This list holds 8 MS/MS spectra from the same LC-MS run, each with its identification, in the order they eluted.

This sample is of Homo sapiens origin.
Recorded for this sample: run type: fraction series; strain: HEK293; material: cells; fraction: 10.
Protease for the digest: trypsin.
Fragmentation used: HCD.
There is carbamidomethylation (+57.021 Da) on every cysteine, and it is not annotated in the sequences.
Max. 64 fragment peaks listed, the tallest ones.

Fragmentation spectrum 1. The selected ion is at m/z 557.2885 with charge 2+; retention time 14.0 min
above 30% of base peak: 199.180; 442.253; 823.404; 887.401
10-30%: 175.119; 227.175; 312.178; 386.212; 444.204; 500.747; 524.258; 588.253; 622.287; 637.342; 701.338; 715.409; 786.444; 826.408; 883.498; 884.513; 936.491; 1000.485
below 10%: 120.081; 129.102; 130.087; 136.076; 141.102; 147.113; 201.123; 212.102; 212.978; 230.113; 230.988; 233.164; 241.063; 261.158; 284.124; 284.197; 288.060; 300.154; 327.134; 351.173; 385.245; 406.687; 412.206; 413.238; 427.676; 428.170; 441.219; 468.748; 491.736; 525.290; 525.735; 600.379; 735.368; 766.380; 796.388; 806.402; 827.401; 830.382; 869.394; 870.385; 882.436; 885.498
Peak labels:
175.119 → y1
312.178 → y2
441.219 → y3
588.253 → y4
701.338 → y5
351.173 → y5 2+
830.382 → y6
887.401 → y7
444.204 → y7 2+
1000.485 → y8
500.747 → y8 2+
227.175 → b2
284.197 → b3
413.238 → b4
524.258 → y4-CH4SO
637.342 → y5-CH4SO
766.380 → y6-CH4SO
406.687 → y6-H2O 2+
823.404 → y7-CH4SO
869.394 → y7-H2O
412.206 → y7-CH4SO 2+
936.491 → y8-CH4SO
468.748 → y8-CH4SO 2+
491.736 → y8-H2O 2+
199.180 → a2
385.245 → a4
525.290 → precursor-CH4SO 2+
300.154 → internal LGE
Best candidate: LLGEIM(+15.99)EHR (confidence 0.99)
Mass error: -2.1 ppm | Intensity explained: 66% | Bonds covered: 8 of 8

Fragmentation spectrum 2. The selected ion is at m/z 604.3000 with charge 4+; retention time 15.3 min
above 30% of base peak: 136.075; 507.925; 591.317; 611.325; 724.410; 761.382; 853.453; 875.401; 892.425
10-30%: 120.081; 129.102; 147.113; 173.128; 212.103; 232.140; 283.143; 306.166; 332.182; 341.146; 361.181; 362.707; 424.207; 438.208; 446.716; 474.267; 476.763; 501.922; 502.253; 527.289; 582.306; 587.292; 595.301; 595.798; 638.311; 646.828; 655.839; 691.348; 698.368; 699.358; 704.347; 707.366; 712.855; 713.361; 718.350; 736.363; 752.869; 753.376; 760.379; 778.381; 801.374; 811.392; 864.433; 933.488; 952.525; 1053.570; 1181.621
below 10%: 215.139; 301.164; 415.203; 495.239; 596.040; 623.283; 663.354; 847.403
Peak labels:
232.140 → y2
361.181 → y3
474.267 → y4
611.325 → y5
306.166 → y5 2+
724.410 → y6
362.707 → y6 2+
853.453 → y7
952.525 → y8
476.763 → y8 2+
1053.570 → y9
527.289 → y9 2+
1181.621 → y11
591.317 → y11 2+
655.839 → y12 2+
712.855 → y13 2+
761.382 → y14 2+
507.925 → y14 3+
691.348 → b6
778.381 → b7
892.425 → b8
446.716 → b8 2+
495.239 → b9 2+
582.306 → y11-H2O 2+
646.828 → y12-H2O 2+
704.347 → y13-NH3 2+
752.869 → y14-NH3 2+
760.379 → b7-H2O
875.401 → b8-NH3
438.208 → b8-NH3 2+
663.354 → a6
864.433 → a8
212.103 → internal NP
341.146 → internal PNE
136.075 → immonium Y
713.361 → y13 2+ 13C
753.376 → y14-NH3 2+ 13C
Best candidate: RKGEGYSNPNEGATVEIHLEGR at M+1 (confidence 0.85) or another sequence or form (confidence 0.15)
Intensity explained: 72% | Bonds covered: 14 of 21

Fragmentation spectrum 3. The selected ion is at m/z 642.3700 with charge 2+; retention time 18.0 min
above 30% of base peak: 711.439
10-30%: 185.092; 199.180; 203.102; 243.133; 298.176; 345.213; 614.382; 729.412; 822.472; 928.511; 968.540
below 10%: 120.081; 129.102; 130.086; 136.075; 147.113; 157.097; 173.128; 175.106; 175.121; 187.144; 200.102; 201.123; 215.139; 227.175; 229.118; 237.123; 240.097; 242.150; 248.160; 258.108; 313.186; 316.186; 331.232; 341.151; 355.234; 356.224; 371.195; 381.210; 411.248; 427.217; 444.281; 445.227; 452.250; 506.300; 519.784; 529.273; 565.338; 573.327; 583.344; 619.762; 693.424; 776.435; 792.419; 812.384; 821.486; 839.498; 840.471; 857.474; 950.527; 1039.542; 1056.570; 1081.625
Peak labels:
147.113 → y1
331.232 → y3
614.382 → y6
711.439 → y7
356.224 → y7 2+
839.498 → y8
968.540 → y9
1081.625 → y10
203.102 → b2
316.186 → b3
445.227 → b4
129.102 → y1-H2O
130.086 → y1-NH3
693.424 → y7-H2O
821.486 → y8-H2O
822.472 → y8-NH3
411.248 → y8-H2O 2+
950.527 → y9-H2O
185.092 → b2-H2O
298.176 → b3-H2O
427.217 → b4-H2O
175.106 → a2
187.144 → internal TL-CO
215.139 → internal TL
240.097 → internal EQ-H2O
243.133 → internal LE
258.108 → internal EQ
371.195 → internal LEQ
381.210 → internal PPSV
452.250 → internal PPSVA
565.338 → internal PPSVAL
Best candidate: TTLEQPPSVALK (confidence 0.90)
Mass error: +9.5 ppm | Intensity explained: 65% | Bonds covered: 7 of 11

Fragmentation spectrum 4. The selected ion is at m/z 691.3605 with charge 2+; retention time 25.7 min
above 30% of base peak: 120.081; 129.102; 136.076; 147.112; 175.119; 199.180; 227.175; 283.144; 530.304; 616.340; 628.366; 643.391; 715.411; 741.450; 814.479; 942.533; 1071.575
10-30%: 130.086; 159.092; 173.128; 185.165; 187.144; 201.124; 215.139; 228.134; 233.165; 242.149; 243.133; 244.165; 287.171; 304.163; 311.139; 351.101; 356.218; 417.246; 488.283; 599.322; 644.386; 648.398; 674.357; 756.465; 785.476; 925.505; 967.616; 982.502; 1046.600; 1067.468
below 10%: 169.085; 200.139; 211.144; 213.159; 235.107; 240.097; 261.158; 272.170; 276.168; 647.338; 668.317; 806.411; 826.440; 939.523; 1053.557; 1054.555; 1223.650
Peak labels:
175.119 → y1
304.163 → y2
417.246 → y3
488.283 → y4
616.340 → y5
715.411 → y6
814.479 → y7
942.533 → y8
1071.575 → y9
311.139 → b2
599.322 → y5-NH3
925.505 → y8-NH3
1053.557 → y9-H2O
1054.555 → y9-NH3
283.144 → a2
200.139 → internal QV-CO
215.139 → internal IQ(+0.98)-CO
228.134 → internal QV
243.133 → internal IQ(+0.98)
120.081 → immonium F
136.076 → immonium Y
Best candidate: FYEQVVQAIQ(+0.98)R (confidence 0.99)
Mass error: +1.9 ppm | Intensity explained: 51% | Bonds covered: 9 of 10

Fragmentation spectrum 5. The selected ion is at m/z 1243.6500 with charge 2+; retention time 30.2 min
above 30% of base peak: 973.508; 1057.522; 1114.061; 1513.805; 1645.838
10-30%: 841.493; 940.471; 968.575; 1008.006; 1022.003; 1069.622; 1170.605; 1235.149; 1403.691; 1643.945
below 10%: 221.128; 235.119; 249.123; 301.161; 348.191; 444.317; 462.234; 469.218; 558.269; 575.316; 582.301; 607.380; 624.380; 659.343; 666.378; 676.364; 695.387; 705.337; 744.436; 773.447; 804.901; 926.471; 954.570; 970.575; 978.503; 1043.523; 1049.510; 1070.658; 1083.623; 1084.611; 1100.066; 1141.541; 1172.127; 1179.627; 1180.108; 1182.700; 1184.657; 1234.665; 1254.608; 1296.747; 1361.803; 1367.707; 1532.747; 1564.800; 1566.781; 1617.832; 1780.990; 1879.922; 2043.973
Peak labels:
444.317 → y4
607.380 → y5
744.436 → y6
841.493 → y7
954.570 → y8
1083.623 → y9
1513.805 → y13
301.161 → b3
624.380 → b6
973.508 → b9
1403.691 → b13
1532.747 → b14
1645.838 → b15
1879.922 → b17
940.471 → b17 2+
1022.003 → b18 2+
1057.522 → b19 2+
1114.061 → b20 2+
1170.605 → b21 2+
1617.832 → a15
1234.665 → precursor-H2O 2+
1235.149 → precursor-NH3 2+
235.119 → internal PH
348.191 → internal LSF
469.218 → internal PHYA
582.301 → internal PHYAL
695.387 → internal PHYALL
Best candidate: GSRPLLSFDPAFDELPHYALLK (confidence 0.90)
Mass error: -6.1 ppm | Intensity explained: 68% | Bonds covered: 12 of 21

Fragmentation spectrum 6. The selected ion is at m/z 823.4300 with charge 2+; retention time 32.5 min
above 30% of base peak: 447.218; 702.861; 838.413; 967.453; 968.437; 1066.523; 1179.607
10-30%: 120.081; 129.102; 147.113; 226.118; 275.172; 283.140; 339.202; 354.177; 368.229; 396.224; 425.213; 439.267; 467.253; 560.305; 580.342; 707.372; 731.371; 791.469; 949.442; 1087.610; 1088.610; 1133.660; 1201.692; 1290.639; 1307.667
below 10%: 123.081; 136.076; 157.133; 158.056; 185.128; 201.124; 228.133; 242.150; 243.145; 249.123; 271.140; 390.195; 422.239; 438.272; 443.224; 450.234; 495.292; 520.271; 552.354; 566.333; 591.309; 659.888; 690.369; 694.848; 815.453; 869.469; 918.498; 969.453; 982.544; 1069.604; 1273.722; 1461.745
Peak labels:
147.113 → y1
275.172 → y3
390.195 → y4
447.218 → y5
560.305 → y6
707.372 → y7
838.413 → y8
967.453 → y9
1066.523 → y10
1179.607 → y11
1307.667 → y12
702.861 → y13 2+
1461.745 → y14
731.371 → y14 2+
185.128 → b2
242.150 → b3
339.202 → b4
580.342 → b6
129.102 → y1-H2O
201.124 → y2-NH3
949.442 → y9-H2O
1290.639 → y12-NH3
450.234 → b5-NH3
157.133 → a2
226.118 → internal PQ
283.140 → internal GPQ
354.177 → internal AGPQ
396.224 → internal GPQL
438.272 → internal PQLV
120.081 → immonium F
Best candidate: LAGPQLVQ(+0.98)MFIGDGAK (confidence 0.90)
Mass error: -5.5 ppm | Intensity explained: 66% | Bonds covered: 13 of 15

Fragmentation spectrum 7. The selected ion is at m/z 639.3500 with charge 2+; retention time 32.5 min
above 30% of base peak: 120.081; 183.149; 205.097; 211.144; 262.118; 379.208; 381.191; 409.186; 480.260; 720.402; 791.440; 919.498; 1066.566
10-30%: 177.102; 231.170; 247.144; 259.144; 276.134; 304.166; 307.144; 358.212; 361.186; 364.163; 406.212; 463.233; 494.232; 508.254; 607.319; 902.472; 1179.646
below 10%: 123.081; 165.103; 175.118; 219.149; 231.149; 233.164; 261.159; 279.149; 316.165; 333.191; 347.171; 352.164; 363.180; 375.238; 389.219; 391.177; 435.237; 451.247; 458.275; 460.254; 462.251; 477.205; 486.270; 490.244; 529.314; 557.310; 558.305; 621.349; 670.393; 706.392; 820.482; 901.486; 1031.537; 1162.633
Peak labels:
175.118 → y1
379.208 → y3
494.232 → y4
607.319 → y5
304.166 → y5 2+
720.402 → y6
791.440 → y7
919.498 → y8
460.254 → y8 2+
1066.566 → y9
1179.646 → y10
211.144 → b2
358.212 → b3
486.270 → b4
557.310 → b5
670.393 → b6
477.205 → y4-NH3
901.486 → y8-H2O
902.472 → y8-NH3
451.247 → y8-H2O 2+
1162.633 → y10-NH3
183.149 → a2
458.275 → a4
529.314 → a5
177.102 → internal GF-CO
205.097 → internal GF
233.164 → internal LF-CO
261.159 → internal LF
276.134 → internal FQ
347.171 → internal FQA
389.219 → internal LFQ
120.081 → immonium F
Best candidate: PLFQALIDGFR at M+1 (confidence 0.90)
Intensity explained: 60% | Bonds covered: 9 of 10

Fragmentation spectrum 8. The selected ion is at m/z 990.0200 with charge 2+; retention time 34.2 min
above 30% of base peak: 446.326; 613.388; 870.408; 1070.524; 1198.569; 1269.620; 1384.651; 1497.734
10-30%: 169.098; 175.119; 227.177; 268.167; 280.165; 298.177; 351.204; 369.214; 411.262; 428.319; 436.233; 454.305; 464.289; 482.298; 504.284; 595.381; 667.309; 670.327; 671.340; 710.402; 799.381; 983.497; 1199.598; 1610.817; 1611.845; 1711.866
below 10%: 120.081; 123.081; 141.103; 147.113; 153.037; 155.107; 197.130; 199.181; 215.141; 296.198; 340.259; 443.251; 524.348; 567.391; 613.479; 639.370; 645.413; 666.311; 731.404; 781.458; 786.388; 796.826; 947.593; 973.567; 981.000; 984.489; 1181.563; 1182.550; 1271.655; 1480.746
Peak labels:
175.119 → y1
436.233 → y3
670.327 → y5
799.381 → y6
870.408 → y7
983.497 → y8
1070.524 → y9
1198.569 → y10
1269.620 → y11
1384.651 → y12
1497.734 → y13
1610.817 → y14
1711.866 → y15
169.098 → b2
268.167 → b3
369.214 → b4
482.298 → b5
595.381 → b6
710.402 → b7
781.458 → b8
1181.563 → y10-NH3
351.204 → b4-H2O
464.289 → b5-H2O
141.103 → a2
454.305 → a5
981.000 → precursor-H2O 2+
197.130 → internal PV
199.181 → internal LL-CO
215.141 → internal TL
227.177 → internal LL
280.165 → internal PVT-H2O
298.177 → internal PVT
411.262 → internal PVTL
443.251 → internal TLLD
524.348 → internal PVTLL
639.370 → internal PVTLLD
120.081 → immonium F
Best candidate: APVTLLDAQSLAQ(+0.98)SFFNR (confidence 0.99)
Mass error: +4.8 ppm | Intensity explained: 69% | Bonds covered: 14 of 17